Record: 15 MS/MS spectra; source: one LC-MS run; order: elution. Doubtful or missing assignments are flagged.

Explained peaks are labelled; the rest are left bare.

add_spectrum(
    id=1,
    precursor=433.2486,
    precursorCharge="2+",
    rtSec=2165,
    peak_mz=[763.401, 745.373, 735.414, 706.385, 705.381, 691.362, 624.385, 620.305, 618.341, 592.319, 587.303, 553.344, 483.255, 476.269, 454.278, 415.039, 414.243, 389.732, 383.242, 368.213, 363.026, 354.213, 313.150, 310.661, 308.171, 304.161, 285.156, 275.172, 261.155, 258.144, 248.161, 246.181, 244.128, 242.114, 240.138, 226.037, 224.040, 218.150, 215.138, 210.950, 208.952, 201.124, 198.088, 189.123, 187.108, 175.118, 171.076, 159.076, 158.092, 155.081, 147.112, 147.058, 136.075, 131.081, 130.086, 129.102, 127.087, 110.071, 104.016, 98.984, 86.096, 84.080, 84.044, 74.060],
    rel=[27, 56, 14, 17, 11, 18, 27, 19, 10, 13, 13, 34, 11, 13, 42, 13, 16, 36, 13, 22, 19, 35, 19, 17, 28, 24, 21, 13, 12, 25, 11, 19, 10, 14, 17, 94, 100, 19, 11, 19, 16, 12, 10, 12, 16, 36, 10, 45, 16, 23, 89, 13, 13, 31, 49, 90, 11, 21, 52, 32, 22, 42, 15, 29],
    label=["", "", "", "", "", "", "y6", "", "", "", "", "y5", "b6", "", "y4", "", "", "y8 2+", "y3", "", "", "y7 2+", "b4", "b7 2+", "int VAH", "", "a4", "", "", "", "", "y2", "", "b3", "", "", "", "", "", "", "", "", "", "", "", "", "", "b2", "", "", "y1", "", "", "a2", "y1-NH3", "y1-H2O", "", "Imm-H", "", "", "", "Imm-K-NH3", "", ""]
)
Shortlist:
* SAT[Dehydrated]AVAHVK (confidence 90%)
Residues the ladder does not order: none

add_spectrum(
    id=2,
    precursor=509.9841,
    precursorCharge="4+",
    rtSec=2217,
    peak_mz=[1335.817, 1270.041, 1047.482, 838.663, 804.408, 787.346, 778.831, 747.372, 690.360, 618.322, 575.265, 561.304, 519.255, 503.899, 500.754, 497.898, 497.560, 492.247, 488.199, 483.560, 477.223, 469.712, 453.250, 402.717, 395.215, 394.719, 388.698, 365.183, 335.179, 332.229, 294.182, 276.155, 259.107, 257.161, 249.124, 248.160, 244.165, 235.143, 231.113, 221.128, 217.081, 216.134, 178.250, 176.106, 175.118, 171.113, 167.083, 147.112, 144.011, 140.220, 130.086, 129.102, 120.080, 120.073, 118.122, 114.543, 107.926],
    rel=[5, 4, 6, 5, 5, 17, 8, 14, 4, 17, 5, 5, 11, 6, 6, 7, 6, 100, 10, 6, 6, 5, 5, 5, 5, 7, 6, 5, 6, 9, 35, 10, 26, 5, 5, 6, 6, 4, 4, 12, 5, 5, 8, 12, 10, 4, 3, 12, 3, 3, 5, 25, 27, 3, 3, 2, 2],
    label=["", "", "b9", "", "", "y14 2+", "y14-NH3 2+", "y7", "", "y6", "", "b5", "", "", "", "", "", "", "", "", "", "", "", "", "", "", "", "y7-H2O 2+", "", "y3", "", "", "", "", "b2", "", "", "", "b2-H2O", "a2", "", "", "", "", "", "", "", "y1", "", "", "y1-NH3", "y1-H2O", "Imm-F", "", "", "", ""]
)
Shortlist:
* FTSKPQDENNEEGNN[Deamidated]GKK (confidence 80%)
* FTSKPQDENNEEGN[Deamidated]NGKK (confidence 10%)
Same sequence; the site is what is uncertain.

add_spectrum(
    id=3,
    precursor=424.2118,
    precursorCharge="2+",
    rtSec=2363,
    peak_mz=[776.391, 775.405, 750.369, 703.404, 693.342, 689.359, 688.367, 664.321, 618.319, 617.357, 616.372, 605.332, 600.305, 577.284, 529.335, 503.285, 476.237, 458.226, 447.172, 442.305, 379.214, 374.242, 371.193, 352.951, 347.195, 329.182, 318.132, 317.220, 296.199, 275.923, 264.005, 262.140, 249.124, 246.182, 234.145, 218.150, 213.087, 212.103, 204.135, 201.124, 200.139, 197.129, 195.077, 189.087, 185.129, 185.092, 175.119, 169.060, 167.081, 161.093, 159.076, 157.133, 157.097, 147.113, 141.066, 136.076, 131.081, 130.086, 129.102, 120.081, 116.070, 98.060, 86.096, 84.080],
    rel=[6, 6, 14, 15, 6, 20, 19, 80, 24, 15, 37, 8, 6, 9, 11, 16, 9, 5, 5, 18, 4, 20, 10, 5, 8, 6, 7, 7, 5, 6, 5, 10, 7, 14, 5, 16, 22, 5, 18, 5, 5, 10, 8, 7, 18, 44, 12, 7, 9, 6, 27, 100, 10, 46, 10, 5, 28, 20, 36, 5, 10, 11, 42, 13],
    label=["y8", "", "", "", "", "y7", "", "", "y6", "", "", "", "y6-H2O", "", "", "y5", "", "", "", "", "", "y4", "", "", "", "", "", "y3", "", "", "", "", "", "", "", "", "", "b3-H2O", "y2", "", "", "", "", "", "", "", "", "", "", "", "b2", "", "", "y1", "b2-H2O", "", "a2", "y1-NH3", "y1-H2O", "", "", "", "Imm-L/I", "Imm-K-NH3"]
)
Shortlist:
* ASAN[Deamidated]EGLGK (confidence 99%)
Residues the ladder does not order: none

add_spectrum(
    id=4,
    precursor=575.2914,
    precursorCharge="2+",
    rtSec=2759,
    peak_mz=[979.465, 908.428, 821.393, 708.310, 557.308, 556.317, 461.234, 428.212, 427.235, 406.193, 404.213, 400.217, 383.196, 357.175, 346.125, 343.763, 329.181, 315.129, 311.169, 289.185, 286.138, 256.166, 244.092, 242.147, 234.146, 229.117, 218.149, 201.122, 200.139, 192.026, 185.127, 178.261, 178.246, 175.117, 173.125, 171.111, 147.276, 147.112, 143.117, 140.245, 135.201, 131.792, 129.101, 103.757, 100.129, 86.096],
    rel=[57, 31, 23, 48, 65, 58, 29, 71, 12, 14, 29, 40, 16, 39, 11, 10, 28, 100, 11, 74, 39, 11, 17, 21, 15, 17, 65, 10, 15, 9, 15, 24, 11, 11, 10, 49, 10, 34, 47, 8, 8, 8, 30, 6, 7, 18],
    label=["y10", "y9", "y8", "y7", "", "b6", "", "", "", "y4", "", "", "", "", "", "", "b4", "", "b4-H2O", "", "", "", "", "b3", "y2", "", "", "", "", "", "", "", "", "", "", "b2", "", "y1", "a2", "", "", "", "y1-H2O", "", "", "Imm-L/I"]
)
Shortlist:
* AVASINSTN[Deamidated]GSK (confidence 90%)
Residues the ladder does not order: A1-V2, S7-T8, N9-G10

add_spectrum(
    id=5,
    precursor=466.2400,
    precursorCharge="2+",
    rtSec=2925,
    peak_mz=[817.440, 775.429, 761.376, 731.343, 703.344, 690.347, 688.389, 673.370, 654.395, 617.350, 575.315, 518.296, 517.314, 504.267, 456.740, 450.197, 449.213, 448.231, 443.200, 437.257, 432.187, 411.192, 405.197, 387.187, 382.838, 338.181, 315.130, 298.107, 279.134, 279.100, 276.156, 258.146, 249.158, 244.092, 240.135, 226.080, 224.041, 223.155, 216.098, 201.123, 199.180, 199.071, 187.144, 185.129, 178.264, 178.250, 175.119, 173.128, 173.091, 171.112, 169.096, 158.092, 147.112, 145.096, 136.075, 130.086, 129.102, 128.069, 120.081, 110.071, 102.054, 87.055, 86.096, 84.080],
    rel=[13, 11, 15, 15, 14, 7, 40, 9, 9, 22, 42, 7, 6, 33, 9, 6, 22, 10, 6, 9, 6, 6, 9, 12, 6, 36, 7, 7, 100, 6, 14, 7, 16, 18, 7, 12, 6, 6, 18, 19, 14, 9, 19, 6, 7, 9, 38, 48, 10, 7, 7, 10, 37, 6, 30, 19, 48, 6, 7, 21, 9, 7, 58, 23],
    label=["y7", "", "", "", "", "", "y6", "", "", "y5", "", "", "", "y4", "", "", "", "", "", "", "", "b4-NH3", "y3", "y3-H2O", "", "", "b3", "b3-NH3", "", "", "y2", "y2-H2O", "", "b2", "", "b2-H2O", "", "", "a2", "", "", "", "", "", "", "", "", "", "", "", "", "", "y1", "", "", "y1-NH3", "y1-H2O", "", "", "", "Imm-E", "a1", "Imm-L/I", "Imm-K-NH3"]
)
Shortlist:
* NQ[Deamidated]AIVEEK (confidence 55%)
* N[Deamidated]QAIVEEK (confidence 40%)
Same sequence; the site is what is uncertain.

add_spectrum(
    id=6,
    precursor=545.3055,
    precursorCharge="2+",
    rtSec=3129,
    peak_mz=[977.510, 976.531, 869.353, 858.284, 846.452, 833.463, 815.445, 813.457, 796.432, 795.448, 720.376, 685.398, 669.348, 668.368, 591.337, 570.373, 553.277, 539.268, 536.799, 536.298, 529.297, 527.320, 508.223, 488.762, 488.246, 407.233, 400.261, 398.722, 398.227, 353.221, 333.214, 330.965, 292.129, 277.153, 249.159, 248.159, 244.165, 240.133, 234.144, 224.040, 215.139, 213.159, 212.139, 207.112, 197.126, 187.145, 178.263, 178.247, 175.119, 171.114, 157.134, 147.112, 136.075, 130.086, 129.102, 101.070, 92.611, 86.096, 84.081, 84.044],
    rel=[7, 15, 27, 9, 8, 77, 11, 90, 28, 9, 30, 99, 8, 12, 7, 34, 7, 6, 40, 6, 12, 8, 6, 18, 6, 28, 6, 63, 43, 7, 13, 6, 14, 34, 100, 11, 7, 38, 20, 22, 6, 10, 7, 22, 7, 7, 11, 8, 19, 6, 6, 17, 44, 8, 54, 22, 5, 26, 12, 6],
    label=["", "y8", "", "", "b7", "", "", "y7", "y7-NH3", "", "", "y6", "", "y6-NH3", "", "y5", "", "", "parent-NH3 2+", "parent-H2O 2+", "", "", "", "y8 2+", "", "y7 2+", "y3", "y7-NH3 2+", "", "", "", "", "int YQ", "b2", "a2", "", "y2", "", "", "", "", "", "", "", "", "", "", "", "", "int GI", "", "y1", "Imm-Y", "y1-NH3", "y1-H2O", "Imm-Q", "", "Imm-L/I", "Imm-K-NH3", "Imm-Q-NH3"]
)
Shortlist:
* LYQN[Deamidated]GIRPK (confidence 99%)
Residues the ladder does not order: G5-I6

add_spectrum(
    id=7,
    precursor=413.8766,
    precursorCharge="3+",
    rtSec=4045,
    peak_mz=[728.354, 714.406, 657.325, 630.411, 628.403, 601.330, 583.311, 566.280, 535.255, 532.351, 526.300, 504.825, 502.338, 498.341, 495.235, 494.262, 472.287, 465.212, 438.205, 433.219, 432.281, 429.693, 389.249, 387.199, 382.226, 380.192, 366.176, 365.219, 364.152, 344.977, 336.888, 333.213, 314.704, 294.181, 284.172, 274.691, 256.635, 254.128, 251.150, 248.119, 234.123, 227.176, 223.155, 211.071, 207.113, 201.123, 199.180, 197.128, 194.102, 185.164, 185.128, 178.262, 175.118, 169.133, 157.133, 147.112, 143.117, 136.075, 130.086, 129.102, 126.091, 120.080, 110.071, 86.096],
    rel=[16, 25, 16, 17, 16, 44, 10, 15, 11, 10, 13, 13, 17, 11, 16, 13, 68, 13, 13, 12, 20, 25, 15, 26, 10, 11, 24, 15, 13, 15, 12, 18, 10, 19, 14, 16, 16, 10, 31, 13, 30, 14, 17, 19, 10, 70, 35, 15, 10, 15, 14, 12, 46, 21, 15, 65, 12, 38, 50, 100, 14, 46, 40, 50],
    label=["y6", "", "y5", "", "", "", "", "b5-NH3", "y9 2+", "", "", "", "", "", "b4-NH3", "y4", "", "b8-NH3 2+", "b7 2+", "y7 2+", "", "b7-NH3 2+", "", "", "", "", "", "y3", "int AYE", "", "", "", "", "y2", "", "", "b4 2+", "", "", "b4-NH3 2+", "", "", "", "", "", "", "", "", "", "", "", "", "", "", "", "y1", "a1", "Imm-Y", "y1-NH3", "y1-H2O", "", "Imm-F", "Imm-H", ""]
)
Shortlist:
* [Acetyl]-KFGHAYEAFK (confidence 65%)
* K[Acetyl]FGHAYEAFK (confidence 20%)
Same sequence; the site is what is uncertain.

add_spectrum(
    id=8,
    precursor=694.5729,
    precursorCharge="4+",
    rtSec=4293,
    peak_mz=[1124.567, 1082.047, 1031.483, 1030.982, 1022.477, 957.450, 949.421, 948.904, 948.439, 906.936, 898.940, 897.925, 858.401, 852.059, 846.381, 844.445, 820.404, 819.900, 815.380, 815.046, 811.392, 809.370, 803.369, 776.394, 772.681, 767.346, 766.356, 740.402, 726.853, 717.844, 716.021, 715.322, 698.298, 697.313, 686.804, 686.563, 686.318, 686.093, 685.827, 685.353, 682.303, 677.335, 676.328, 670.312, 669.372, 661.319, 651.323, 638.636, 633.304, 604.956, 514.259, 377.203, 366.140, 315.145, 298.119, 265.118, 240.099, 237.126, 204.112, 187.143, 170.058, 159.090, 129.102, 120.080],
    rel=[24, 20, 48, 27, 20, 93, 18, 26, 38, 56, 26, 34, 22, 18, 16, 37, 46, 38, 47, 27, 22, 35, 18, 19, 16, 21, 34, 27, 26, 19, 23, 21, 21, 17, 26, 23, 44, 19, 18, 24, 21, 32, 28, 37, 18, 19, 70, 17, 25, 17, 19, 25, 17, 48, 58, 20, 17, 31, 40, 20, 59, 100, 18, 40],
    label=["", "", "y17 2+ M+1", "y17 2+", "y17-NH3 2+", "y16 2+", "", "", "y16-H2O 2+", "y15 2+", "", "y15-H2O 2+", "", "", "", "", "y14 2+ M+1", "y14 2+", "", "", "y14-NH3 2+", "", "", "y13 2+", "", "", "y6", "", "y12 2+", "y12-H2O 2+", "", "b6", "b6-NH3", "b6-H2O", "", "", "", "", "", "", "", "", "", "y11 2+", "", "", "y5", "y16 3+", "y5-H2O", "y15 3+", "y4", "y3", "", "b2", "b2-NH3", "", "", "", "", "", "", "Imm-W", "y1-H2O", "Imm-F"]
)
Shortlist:
* WQQGNTFTC[+71.0371]SVLHEGLHN[+0.9840]HHTEK (confidence 90%)

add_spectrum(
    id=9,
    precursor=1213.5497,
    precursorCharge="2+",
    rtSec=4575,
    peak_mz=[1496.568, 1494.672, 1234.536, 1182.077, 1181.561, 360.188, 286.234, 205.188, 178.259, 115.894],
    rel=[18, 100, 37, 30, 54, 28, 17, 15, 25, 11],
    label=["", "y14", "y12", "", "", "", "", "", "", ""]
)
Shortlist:
* YM[Oxidation]DTYLKPYPGHYFTGDGAGR at M+1 (confidence 60%)

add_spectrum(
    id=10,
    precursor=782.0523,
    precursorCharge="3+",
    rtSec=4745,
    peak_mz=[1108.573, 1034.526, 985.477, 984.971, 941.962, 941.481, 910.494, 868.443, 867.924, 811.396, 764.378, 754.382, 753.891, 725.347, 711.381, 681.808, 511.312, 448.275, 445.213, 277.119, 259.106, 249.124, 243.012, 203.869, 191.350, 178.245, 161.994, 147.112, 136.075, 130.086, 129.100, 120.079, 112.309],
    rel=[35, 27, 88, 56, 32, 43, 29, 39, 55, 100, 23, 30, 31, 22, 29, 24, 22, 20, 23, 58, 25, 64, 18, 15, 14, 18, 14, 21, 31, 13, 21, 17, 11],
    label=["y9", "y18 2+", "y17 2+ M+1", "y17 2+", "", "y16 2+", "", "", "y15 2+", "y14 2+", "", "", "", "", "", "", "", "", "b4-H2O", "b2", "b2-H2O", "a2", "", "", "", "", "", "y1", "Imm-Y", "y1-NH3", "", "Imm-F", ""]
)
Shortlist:
* EFVSFLN[Deamidated]SSHSPYHTVHNIK (confidence 65%)
* EFVSFLNSSHSPYHTVHN[Deamidated]IK (confidence 10%)
Same sequence; the site is what is uncertain.

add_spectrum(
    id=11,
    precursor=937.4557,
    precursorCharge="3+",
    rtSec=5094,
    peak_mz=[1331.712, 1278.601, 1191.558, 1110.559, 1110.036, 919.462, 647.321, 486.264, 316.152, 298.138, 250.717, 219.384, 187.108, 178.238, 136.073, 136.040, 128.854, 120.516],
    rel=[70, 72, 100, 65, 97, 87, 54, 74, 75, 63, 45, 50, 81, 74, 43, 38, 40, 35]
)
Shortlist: unassigned

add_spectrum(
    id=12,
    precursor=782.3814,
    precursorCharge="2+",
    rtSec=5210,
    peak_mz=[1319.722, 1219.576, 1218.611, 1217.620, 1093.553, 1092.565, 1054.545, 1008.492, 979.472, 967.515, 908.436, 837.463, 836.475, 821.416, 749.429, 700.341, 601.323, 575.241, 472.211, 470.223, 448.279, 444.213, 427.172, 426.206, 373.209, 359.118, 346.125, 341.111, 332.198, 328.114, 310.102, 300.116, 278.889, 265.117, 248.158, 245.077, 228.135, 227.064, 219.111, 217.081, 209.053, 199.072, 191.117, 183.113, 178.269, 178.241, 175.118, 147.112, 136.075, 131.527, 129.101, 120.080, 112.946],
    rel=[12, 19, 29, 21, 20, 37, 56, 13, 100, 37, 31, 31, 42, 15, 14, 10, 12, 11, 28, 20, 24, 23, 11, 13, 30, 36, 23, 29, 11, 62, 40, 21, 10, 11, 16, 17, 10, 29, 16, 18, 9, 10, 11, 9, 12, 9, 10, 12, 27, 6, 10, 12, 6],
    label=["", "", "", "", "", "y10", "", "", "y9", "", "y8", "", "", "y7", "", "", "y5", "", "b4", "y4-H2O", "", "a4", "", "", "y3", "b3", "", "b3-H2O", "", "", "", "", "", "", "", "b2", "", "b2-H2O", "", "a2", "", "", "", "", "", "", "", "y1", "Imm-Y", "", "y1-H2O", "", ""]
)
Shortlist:
* EDNLIASGYLS[Formyl]PEK (confidence 90%)
Residues the ladder does not order: E1-D2, G8-Y9, L10-S11, P12-E13

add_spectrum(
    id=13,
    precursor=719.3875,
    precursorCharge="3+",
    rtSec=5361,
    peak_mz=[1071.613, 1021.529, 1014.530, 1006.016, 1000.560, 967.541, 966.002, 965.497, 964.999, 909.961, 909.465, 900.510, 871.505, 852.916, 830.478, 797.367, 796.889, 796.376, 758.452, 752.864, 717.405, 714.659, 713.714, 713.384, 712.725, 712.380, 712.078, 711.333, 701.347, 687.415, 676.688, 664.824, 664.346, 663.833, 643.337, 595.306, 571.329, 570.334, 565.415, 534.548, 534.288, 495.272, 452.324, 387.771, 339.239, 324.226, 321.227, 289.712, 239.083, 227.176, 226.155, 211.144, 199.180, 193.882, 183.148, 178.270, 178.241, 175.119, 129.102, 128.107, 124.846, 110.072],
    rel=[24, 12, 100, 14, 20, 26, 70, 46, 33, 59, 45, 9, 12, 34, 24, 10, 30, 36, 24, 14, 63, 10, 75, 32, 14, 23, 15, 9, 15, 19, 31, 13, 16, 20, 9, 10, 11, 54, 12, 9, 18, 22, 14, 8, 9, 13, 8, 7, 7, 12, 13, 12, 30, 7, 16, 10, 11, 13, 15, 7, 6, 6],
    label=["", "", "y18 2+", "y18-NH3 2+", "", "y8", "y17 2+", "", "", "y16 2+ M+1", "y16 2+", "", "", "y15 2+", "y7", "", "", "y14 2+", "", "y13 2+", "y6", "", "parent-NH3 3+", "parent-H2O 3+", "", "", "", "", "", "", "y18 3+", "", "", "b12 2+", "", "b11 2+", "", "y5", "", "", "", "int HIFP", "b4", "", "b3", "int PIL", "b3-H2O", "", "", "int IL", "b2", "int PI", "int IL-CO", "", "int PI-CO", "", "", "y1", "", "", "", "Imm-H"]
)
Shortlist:
* KPILISAAEEDHIFPANLR and a sodium ion in place of a proton (+21.982 Da), position not fixed by the fragments (confidence 90%)

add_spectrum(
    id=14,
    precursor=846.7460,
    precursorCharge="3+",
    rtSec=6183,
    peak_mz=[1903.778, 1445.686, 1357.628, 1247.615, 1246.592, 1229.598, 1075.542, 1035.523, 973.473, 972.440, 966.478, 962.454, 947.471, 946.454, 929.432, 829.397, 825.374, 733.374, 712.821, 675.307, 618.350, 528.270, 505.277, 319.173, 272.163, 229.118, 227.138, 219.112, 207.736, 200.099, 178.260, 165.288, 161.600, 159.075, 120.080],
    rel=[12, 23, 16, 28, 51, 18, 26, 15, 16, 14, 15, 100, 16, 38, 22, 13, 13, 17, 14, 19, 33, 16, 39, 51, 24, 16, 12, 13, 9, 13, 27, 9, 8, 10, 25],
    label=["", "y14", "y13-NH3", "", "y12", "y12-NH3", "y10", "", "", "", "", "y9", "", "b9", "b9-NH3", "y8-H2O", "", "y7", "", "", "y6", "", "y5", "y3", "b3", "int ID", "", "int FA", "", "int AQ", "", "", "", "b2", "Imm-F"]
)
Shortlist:
* SALFANDNLFAQGNIDNDLSVSGR (confidence 90%)
Residues the ladder does not order: S1-A2, F4-L9, A11-Q12, G13-N14, D16-N17, S20-V21, S22-R24

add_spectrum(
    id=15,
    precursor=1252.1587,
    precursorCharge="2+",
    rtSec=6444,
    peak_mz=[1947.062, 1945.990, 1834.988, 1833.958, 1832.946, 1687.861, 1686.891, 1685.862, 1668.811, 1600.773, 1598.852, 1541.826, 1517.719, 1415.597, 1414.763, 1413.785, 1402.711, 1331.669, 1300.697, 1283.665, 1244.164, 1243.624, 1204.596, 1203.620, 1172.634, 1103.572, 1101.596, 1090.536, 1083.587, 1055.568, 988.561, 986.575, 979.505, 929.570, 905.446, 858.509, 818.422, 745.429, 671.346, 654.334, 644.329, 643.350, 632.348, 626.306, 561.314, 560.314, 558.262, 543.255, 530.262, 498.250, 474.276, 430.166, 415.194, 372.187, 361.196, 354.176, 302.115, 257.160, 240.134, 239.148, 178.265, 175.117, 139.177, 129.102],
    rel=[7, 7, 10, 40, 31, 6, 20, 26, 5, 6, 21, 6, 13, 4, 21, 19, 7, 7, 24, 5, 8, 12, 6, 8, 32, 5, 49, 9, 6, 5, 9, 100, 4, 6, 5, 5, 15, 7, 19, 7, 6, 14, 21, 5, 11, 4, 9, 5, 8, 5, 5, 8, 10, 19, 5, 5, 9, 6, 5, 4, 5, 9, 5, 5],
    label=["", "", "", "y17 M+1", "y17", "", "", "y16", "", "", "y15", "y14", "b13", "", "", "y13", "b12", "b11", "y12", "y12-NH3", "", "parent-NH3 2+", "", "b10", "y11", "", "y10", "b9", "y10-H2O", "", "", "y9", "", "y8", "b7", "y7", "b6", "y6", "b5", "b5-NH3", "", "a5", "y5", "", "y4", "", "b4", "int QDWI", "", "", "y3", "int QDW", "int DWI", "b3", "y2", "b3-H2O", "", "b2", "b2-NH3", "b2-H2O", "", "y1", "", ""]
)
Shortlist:
* KQDWIFSGQLQAN[Deamidated]GALIASLWR (confidence 99%)
Residues the ladder does not order: K1-Q2

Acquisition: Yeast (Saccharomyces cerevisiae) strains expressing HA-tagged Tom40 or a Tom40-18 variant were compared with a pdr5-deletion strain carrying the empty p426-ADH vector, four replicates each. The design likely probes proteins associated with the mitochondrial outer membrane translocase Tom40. Sample details: organism: Saccharomyces cerevisiae. For digestion, trypsin was used. Acquired with HCD fragmentation.